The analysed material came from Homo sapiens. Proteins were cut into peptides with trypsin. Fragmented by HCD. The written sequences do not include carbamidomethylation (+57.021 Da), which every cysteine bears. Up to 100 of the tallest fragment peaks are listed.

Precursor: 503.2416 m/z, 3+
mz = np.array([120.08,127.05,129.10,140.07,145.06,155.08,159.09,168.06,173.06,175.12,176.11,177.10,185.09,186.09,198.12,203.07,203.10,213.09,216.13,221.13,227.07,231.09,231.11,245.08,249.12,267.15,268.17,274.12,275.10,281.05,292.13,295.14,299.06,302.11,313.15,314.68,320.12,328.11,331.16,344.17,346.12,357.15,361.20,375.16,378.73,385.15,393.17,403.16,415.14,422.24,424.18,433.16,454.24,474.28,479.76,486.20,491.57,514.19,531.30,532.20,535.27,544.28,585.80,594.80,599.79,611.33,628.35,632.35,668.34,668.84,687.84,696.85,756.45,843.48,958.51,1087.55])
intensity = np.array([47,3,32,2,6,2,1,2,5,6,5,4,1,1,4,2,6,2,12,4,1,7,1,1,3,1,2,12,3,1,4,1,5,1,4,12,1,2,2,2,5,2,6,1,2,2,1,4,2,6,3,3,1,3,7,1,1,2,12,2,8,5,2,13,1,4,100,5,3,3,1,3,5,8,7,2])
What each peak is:
* 175.12 = y1 +R
* 361.20 = y2 +W
* 474.28 = y3 +I
* 531.30 = y4 +G
* 628.35 = y5 +P
* 314.68 = y5++
* 756.45 = y6 +K
* 378.73 = y6++
* 843.48 = y7 +S
* 422.24 = y7++
* 958.51 = y8 +D
* 479.76 = y8++
* 1087.55 = y9 +E
* 544.28 = y9++
* 594.80 = y10++ +T
* 668.34 = y11++ +F
* 696.85 = y12++ +G
* 173.06 = b2 +N[Deamidated]G
* 320.12 = b3 +F
* 344.17 = y2-NH3
* 611.33 = y5-NH3
* 535.27 = y9-H2O++
* 585.80 = y10-H2O++
* 687.84 = y12-H2O++
* 302.11 = b3-H2O
* 403.16 = b4-H2O
* 532.20 = b5-H2O
* 145.06 = a2
* 292.13 = a3
* 155.08 = int(PG)
* 198.12 = int(SK-H2O)
* 203.07 = int(DS)
* 203.10 = int(TE-CO)
* 213.09 = int(TE-H2O)
* 216.13 = int(SK)
* 221.13 = int(FT-CO)
* 227.07 = int(ED-H2O)
* 231.09 = int(TE)
* 231.11 = int(FT-H2O)
* 245.08 = int(ED)
* 249.12 = int(FT)
* 268.17 = int(PGI)
* 313.15 = int(DSK-H2O)
* 328.11 = int(TED-H2O)
* 331.16 = int(DSK)
* 346.12 = int(TED)
* 433.16 = int(TEDS)
* 454.24 = int(PGIW)
* 120.08 = imm F
* 159.09 = imm W
* 668.84 = y11++ isotope
Best hit: N[Deamidated]GFTEDSKPGIWR [99%]
Intensity explained: 79%; Organism: Homo sapiens; Neutral mass: 1506.703 Da